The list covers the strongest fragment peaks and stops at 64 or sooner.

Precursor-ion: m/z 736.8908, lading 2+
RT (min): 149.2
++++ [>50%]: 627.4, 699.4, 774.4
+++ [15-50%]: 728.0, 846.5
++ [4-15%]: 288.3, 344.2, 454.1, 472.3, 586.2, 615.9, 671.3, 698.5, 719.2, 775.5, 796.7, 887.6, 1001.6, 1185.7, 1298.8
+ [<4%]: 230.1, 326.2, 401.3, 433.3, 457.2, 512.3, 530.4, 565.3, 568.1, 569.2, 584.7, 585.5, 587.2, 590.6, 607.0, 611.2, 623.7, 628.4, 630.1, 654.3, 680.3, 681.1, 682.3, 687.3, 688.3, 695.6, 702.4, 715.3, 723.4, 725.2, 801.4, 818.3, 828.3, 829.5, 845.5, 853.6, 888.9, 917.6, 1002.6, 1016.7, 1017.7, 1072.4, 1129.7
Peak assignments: 288.3 y2, 401.3 y3, 530.4 y4, 627.4 y5, 774.4 y6, 887.6 y7, 1001.6 y8, 1129.7 y9, 615.9 y10 2+, 344.2 b3, 472.3 b4, 586.2 b5, 699.4 b6, 846.5 b7, 1185.7 b10, 1298.8 b11, 454.1 b4-H2O, 569.2 b5-NH3, 829.5 b7-NH3, 728.0 precursor-H2O 2+, 587.2 b5 isotope, 628.4 y5 isotope, 775.5 y6 isotope, 1002.6 y8 isotope
Top candidate: (+42.01)-AETQNIFPEILR 0.99
Mods: acetylation on the N-terminus
Formula: C66H105N17O21
Calculated mass: 1471.7671 Da
Error: -0.0 ppm
Matched intensity: 85%
Bond coverage: 10 of 11
Protein: Glutathione synthetase (PAPYR_1875, A0ABQ8URH2)
Residues: 2-13
Protein's organism: Paratrimastix pyriformis
Residues the ladder does not order: A1-E2

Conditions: This one is from Paratrimastix pyriformis. Sample conditions: material: cells; tmt channels: differential centrifugation subcellular fractions (LOPIT). Digestion enzyme: trypsin. Acquisition: CID on Orbitrap Fusion. Fragment masses are of low resolution, good to about 0.5 m/z.